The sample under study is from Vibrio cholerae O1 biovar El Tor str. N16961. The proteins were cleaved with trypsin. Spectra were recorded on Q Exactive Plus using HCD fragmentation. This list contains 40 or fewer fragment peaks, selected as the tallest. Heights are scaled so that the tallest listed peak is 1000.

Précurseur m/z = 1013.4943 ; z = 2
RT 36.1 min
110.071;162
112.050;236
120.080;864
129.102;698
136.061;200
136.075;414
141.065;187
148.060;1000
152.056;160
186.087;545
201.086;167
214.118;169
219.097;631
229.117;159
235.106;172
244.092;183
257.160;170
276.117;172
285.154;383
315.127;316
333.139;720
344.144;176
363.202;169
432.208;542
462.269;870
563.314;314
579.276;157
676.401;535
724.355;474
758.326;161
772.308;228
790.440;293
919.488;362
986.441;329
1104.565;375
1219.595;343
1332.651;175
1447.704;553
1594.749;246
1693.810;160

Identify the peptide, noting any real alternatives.
  KAYVTLNEGQDLDFVGGAE 99%

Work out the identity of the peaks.
148.060	y1 +E
219.097	y2 +A
276.117	y3 +G
333.139	y4 +G
432.208	y5 +V
579.276	y6 +F
363.202	b3 +KAY
462.269	b4 +V
563.314	b5 +T
676.401	b6 +L
790.440	b7 +N
919.488	b8 +E
1104.565	b10 +GQ
1219.595	b11 +D
1447.704	b13 +LD
724.355	b13(2+)
1594.749	b14 +F
201.086	y2-18
315.127	y4-18
186.087	internal GQ
214.118	internal VGG
229.117	internal DL
235.106	internal AY
244.092	internal NE
285.154	internal VGGA
344.144	internal DLD
120.080	imm F
136.075	imm Y

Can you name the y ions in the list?
y1, y2, y3, y4, y5 and y6.

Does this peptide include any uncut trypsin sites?
The peptide has 1, after K1.

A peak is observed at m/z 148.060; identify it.
The signal at m/z 148.060 corresponds to y1, namely the last residue (E), charge 1+.

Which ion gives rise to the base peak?
The ion y1 gives the peak at m/z 148.060; it corresponds to the last residue (E), charge 1+.